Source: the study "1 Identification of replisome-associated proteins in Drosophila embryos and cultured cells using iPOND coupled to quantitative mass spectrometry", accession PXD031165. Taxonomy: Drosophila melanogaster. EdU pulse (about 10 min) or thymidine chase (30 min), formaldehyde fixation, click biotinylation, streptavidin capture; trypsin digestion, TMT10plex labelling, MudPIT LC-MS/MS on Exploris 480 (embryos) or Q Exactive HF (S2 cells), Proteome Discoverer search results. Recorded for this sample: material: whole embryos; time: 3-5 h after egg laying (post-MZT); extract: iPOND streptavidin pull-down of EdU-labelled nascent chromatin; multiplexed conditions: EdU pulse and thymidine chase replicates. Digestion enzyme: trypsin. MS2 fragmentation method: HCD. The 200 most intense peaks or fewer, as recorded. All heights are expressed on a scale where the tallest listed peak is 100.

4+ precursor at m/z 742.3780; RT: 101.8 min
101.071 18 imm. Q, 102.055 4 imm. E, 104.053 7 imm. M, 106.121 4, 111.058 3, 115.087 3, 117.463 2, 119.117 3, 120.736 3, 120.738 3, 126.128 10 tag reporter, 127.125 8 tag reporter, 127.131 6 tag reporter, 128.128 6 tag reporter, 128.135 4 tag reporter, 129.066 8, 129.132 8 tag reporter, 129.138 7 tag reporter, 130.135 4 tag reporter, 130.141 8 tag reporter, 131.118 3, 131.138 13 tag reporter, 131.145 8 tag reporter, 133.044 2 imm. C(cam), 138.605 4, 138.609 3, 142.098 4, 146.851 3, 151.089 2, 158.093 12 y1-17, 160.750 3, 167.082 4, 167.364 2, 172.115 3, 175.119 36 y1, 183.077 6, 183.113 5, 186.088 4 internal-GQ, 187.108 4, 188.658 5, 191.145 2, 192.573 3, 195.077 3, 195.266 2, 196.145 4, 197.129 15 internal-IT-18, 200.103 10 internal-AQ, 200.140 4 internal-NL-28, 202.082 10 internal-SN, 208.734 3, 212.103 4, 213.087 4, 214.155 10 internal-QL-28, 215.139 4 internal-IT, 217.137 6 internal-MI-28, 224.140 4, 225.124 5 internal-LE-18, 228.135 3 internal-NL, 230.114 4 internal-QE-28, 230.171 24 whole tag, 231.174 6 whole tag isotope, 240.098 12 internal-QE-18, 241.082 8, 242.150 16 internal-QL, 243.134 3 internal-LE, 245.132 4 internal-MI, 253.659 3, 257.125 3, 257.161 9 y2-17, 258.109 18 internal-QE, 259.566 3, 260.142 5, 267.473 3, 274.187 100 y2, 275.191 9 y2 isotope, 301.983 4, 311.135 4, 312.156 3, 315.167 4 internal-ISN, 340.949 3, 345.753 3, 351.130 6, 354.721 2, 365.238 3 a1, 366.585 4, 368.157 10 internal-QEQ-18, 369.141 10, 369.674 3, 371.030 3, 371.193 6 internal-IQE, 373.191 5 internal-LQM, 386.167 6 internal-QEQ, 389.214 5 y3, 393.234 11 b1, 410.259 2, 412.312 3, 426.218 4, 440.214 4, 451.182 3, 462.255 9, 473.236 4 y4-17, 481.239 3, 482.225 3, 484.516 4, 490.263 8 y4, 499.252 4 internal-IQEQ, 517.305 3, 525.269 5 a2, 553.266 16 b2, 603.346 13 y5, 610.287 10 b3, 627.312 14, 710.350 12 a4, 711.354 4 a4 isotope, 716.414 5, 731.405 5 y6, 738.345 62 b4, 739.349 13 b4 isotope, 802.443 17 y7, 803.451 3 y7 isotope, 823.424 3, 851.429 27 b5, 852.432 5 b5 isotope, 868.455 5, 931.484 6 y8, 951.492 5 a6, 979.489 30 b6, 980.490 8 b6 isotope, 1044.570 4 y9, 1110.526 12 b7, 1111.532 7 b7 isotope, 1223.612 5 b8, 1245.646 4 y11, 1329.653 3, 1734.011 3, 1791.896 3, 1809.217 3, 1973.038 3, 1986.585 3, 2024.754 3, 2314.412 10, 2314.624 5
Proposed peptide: (+229.16)-YC(+57.02)GQLQMIQEQISNLEAQITDVR
Posterior probability: 99%
Elemental formula: C123[13C]4H209N34[15N]O42S2
Calculated monoisotopic mass: 2965.4840 Da
Mass error: -0.4 ppm
Intensity explained: 73%
Order not shown by the fragments: Q9-I12, S13-N14